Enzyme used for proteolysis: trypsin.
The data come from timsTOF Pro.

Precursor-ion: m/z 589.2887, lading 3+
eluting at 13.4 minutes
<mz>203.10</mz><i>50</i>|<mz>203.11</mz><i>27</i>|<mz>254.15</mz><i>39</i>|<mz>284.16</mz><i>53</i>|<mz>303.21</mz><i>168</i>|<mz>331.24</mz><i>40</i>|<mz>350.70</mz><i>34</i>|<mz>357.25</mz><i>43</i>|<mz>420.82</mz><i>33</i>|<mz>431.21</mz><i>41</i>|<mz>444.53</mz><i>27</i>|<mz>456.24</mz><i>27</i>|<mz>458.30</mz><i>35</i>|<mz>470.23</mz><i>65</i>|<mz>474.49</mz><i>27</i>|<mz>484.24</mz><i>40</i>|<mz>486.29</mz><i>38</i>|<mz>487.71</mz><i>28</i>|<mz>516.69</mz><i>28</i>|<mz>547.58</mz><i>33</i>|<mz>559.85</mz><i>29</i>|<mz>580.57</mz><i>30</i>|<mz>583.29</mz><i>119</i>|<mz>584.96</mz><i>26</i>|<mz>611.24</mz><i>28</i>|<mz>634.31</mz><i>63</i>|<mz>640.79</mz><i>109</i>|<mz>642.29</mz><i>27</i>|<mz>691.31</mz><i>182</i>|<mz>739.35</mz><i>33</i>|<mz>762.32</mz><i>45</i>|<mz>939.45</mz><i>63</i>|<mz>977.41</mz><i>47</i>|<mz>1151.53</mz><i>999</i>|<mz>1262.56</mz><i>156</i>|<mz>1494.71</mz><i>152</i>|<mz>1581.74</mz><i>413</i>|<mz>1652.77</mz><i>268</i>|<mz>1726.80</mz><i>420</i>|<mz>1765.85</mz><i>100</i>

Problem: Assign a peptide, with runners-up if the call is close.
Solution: IASITEPN[+0.9840]GTFDTDKR
Certainty: confident, 98%

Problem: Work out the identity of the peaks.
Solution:
  254.15 b3-H2O
  303.21 y2
  431.21 internal-SITE
  458.30 a5
  470.23 y8++
  486.29 b5
  583.29 prec-H2O+++
  634.31 y5
  640.79 y11++
  691.31 y12++
  939.45 y8
  1151.53 y10
  1262.56 y11-H2O
  1494.71 y13
  1581.74 y14
  1652.77 y15
  1765.85 prec

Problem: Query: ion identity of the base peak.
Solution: You are looking at y10 at m/z 1151.53, which corresponds to the last 10 residues (PNGTFDTDKR), charge 1+.

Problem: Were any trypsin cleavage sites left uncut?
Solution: The sequence shows 1: after K15.

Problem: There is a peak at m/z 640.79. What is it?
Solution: Ion y11++ is the peak at m/z 640.79: the last 11 residues (EPNGTFDTDKR), charge 2+.